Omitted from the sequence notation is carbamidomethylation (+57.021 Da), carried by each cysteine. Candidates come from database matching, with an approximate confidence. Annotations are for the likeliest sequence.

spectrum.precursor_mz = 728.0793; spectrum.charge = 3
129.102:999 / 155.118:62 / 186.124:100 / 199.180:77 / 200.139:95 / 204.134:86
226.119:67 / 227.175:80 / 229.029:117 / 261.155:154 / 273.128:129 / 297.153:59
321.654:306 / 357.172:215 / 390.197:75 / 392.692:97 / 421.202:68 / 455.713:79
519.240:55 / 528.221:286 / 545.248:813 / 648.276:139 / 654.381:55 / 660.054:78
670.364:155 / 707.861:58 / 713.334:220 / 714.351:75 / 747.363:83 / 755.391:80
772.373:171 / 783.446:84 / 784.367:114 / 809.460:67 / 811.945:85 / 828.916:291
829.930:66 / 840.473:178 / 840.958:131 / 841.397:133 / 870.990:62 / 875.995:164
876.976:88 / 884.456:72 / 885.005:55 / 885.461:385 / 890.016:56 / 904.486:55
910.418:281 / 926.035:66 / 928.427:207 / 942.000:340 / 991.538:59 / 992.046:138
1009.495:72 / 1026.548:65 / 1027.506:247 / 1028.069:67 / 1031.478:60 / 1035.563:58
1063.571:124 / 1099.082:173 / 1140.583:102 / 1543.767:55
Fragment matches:
- 870.990: y17^2
- 992.046: y19^2 +LE
- 200.139: b2 +KA
- 755.391: b7
- 670.364: b12^2
- 783.446: b14^2 +IL
- 840.473: b16^2 +GG
- 875.995: b17^2 +A
Proposed peptides: {"KALESPERPFLAILGGAKVAD": "90%"}
Mass error: +0.1 ppm; Cleavages seen: 7 of 20; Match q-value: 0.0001; From protein: Phosphoglycerate kinase 1 (PGK1, P00558); Position in protein: 199-219; Precursor neutral mass: 2181.216 Da; Order not fixed by the main ion series: K1-A2, L3-E4, S5-E7, R8-A12, K18-D21
Probable co-eluting peptide: KACANPAAGSVILLENLRFHVEEEGKG (4+), giving y2 204.134, y3 261.155, y4 390.197, y5 519.240, b5 545.248, b7 713.334, b9 841.397, b10 928.427, y9 1031.478, b12 1140.583

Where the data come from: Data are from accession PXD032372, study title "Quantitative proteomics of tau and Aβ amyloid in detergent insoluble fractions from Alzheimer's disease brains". Species sampled: Homo sapiens. Recorded for this sample: material: frontal cortex; clinical group: Alzheimer's disease. Proteins were proteolysed with Lys-N. Instrument and fragmentation method: Orbitrap Eclipse, HCD.